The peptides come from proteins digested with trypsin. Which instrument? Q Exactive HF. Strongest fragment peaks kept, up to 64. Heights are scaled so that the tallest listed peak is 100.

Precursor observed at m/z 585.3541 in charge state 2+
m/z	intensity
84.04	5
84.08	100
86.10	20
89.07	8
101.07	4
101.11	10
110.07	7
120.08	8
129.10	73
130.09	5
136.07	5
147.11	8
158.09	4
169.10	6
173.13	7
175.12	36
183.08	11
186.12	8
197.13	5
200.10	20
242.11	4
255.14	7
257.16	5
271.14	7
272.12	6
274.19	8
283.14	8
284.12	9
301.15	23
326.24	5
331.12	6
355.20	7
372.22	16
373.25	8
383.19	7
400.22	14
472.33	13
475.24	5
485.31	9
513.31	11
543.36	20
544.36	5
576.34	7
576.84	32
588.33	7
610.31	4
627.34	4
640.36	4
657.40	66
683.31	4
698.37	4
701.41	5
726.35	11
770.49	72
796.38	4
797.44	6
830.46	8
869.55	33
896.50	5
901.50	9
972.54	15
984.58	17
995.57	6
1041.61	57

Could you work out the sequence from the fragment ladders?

Precursor m/z 585.3541 at 2+ works out to 1168.694 Da neutral mass.

Reading from the C-terminal end, the y series starts at water plus a proton (19.018):
y1 175.12: +156.10 = R
y2 274.19: +99.07 = V
y3 373.25: +99.06 = V
y4 472.33: +99.08 = V
y5 543.36: +71.03 = A
y6 657.40: +114.04 = N
y7 770.49: +113.09 = L/I
y8 869.55: +99.06 = V
y9 984.58: +115.03 = D
y10 1041.61: +57.03 = G
The gap from the last y ion to the whole peptide (MH+) is 128.09, which corresponds to K

The b series goes from the N-terminus, and its starting value is a proton (1.007):
b2 186.12: +185.11 = a gap consistent with G + K
b3 301.15: +115.03 = D
b4 400.22: +99.07 = V
b5 513.31: +113.09 = L/I
b6 627.34: +114.03 = N

The assignment is KGDVLNAVVVR, and calculation gives its mass as 1168.693 Da. The steps do not tell L from I, so the letters chosen there are not shown by the ladders.

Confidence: confident
Peaks accounted for: 84.08 -> K-NH3 immonium, 86.10 -> L/I immonium, 101.11 -> a1, 158.09 -> y1-NH3, 169.10 -> b2-NH3, 175.12 -> y1, 186.12 -> b2, 257.16 -> b5++, 274.19 -> y2, 283.14 -> b3-H2O, 284.12 -> b3-NH3, 301.15 -> b3, 372.22 -> a4, 373.25 -> y3, 383.19 -> b4-NH3, 400.22 -> b4, 472.33 -> y4, 485.31 -> a5, 513.31 -> b5, 543.36 -> y5, 576.84 -> parent-NH3++, 627.34 -> b6, 657.40 -> y6, 770.49 -> y7, 869.55 -> y8, 984.58 -> y9, 1041.61 -> y10